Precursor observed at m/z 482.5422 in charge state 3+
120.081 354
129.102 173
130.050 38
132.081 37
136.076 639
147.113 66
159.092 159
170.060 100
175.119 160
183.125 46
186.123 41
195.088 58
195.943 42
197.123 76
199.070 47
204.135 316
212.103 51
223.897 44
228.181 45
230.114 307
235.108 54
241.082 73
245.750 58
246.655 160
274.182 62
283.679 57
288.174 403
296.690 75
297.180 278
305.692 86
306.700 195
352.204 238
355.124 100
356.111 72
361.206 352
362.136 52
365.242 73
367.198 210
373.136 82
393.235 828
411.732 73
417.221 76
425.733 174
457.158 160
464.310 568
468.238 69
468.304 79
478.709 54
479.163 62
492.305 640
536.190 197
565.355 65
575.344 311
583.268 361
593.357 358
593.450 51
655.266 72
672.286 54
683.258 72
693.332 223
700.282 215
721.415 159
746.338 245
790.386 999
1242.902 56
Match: WGHDGFYDTYGK
How sure: 99%
Theoretical neutral mass: 1444.6048 Da; Explained intensity: 25%; Cleavages seen: 6 of 11
Labelled peaks: 136.076 -> immonium Y | 583.268 -> y5+ | 120.081 -> immonium F | 204.135 -> y2+ | 746.338 -> y6+ | 700.282 -> b6+ | 367.198 -> y3+ | 129.102 -> y1-H2O+ | 159.092 -> immonium W | 468.238 -> y4+ | 147.113 -> y1+ | 672.286 -> a6+ | 186.123 -> y2-H2O+

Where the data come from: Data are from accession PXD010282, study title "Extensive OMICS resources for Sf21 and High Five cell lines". Species listed for the study: Spodoptera frugiperda and Trichoplusia ni. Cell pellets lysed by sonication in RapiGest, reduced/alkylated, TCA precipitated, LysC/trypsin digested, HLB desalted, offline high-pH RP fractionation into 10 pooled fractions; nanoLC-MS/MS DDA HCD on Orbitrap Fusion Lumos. Sample conditions: strain: High Five; material: cells; extract: tryptic peptides, high pH reversed-phase prefractionated; method: MaxQuant Andromeda peak list, HCD FTMS. Digestion enzyme: trypsin. These are deconvoluted peaks, so an ion of higher charge, the precursor included, can appear at its 1+ m/z.